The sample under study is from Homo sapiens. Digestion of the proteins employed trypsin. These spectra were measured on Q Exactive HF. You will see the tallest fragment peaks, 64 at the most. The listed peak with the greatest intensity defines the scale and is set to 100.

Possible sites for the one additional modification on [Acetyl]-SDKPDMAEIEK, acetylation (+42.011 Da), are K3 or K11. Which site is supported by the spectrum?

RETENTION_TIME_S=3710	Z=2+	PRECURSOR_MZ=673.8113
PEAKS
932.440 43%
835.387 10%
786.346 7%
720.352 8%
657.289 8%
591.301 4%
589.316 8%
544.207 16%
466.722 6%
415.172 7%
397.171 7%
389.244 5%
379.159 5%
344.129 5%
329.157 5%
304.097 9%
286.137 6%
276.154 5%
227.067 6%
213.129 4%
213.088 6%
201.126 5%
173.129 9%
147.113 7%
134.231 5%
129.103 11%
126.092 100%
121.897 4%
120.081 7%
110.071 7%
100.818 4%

The modified site is K3, giving [Acetyl]-SDK[Acetyl]PDMAEIEK. Localization to K3 is in line with y6 at 720.352, y7 at 835.387 and y8 at 932.440; localization to K11 is not.

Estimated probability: 0.99
Peak assignments:
mz,ion
147.113,y1 +K
276.154,y2 +E
389.244,y3 +I
589.316,y5 +AE
720.352,y6 +M
835.387,y7 +D
932.440,y8 +P
466.722,y8(2+)
415.172,b7(2+)
129.103,y1-18
227.067,b2-18
397.171,b3-18
344.129,internal-PDM
544.207,internal-PDMAE
657.289,internal-PDMAEI
126.092,K(ac)-17 immonium